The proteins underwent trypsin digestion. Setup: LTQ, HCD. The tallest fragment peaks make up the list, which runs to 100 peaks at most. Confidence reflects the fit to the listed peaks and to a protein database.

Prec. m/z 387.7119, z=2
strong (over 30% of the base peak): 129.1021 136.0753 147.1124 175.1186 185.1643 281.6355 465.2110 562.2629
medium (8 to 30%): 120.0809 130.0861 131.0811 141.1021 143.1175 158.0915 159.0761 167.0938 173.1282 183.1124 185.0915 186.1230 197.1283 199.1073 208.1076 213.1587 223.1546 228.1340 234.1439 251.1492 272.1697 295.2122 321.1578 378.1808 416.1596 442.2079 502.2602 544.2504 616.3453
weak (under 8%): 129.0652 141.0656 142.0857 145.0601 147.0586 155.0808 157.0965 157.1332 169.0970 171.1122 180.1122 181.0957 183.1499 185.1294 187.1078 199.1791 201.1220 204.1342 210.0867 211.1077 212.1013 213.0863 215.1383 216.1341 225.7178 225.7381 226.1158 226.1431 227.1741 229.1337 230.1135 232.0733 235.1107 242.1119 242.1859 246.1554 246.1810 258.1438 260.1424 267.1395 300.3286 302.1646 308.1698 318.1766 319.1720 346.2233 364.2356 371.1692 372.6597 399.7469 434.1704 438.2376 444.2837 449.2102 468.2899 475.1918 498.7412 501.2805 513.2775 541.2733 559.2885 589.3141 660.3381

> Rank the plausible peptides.
LVPSGC[+71.0371]K
How sure: 90%
Runners-up: nothing close

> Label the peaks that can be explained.
147.1124 y1; 321.1578 y2; 378.1808 y3; 465.2110 y4; 562.2629 y5; 281.6355 y5²⁺; 213.1587 b2; 129.1021 y1-H2O; 130.0861 y1-NH3; 544.2504 y5-H2O; 185.1643 a2; 242.1119 PSG internal; 416.1596 PSGC[+71.0371] internal

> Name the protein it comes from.
Beta-ketoacyl-[acyl-carrier-protein] synthase III, chloroplastic (At1g62640, P49243), residues 65 to 71 (not unique: other genes encoding it, 2).

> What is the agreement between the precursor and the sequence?
The theoretical value, m/z 387.7126, yields a relative error of -1.7 ppm.

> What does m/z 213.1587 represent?
At m/z 213.1587: b2, corresponding to the first 2 residues (LV), charge 1+.